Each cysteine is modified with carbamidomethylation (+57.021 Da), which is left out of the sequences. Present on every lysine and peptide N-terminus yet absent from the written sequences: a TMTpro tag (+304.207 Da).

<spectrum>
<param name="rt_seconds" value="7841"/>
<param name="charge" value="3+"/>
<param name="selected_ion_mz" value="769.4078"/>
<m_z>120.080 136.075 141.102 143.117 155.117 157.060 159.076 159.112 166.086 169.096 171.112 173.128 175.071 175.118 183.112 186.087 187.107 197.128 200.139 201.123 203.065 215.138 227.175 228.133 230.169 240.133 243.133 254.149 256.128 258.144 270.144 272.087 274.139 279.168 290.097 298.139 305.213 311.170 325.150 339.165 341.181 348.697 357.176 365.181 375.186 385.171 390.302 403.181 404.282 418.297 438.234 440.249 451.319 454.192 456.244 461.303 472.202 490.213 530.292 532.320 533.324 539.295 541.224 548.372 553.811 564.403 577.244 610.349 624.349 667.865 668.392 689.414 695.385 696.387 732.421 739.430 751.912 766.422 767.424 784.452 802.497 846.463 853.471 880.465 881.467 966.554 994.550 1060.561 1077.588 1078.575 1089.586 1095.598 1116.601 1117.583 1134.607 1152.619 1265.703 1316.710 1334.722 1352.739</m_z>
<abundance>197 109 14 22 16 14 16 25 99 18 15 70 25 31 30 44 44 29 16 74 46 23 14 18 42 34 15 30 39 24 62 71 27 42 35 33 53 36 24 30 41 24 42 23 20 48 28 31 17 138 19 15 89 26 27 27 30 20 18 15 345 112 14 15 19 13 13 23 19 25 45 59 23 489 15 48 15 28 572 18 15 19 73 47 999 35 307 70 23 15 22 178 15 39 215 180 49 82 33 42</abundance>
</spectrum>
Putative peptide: IDYANLTGISVSSLSDSLF
Reliability: 99%
Alternatives: none
PTMs: only the fixed ones
Molecular formula: C97[13C]7H165N21[15N]2O35
Mass error: +0.1 ppm
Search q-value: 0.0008
From protein: Unconventional myosin-Ic (Myo1c, Q9WTI7)
Position in protein: 959-977
Species: Mus musculus
Order not shown by the fragments: V11-S17
Peaks accounted for:
120.080  Imm-F
136.075  Imm-Y
143.117  int GI-CO
157.060  int SS-H2O
159.076  int TG
159.112  int SV-CO
166.086  y1
169.096  int SV-H2O
171.112  int GI
173.128  int IS-CO
175.071  int SS
183.112  int IS-H2O
186.087  int AN
187.107  int SV
197.128  int LT-H2O
200.139  int NL-CO
201.123  int IS
203.065  int SD
215.138  int LT
228.133  int NL
240.133  int GIS-H2O
256.128  int SVS-H2O
258.144  int GIS
272.087  int SDS-H2O
274.139  int SVS
279.168  y2
290.097  int SDS
305.213  whole tag
375.186  int SSLS
390.302  a1
403.181  int SLSD
418.297  b1
533.324  b2
668.392  a3
696.387  b3
739.430  a4
767.424  b4
853.471  a5
881.467  b5
966.554  a6
994.550  b6
1077.588  b7-H2O
1078.575  b7-NH3
1095.598  b7
1134.607  b8-H2O
1152.619  b8
1265.703  b9
1334.722  b10-H2O
1352.739  b10

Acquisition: Derived from Mus musculus. Conditions of this sample: material: chondrocytes; extract: total protein (unenriched); fraction: 10. Digestion enzyme: trypsin. The instrument used was Orbitrap Fusion Lumos.